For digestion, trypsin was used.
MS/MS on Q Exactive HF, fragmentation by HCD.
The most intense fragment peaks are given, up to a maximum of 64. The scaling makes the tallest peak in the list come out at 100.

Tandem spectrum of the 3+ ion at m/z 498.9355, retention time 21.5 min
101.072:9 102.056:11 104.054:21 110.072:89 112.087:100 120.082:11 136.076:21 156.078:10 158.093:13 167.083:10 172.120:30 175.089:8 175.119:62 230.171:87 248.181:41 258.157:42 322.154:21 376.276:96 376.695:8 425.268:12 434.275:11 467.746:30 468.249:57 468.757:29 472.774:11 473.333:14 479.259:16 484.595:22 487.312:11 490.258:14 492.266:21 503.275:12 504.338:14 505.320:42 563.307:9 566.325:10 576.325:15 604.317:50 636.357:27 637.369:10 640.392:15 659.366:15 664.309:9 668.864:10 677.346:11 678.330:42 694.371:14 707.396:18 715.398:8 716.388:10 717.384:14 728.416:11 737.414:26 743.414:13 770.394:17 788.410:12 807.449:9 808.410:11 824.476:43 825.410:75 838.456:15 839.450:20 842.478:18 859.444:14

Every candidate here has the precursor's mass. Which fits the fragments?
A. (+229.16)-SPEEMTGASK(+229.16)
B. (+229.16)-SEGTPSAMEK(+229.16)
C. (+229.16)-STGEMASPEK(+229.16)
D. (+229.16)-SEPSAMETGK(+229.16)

Selected: B, (+229.16)-SEGTPSAMEK(+229.16).

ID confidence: 99%
Explained peaks: 102.056 imm. E, 104.054 imm. M, 230.171 whole tag, 376.276 y1, 487.312 y2-H2O, 503.275 b3, 505.320 y2, 576.325 a4, 604.317 b4, 636.357 y3, 707.396 y4, 770.394 b6-H2O, 788.410 b6, 859.444 b7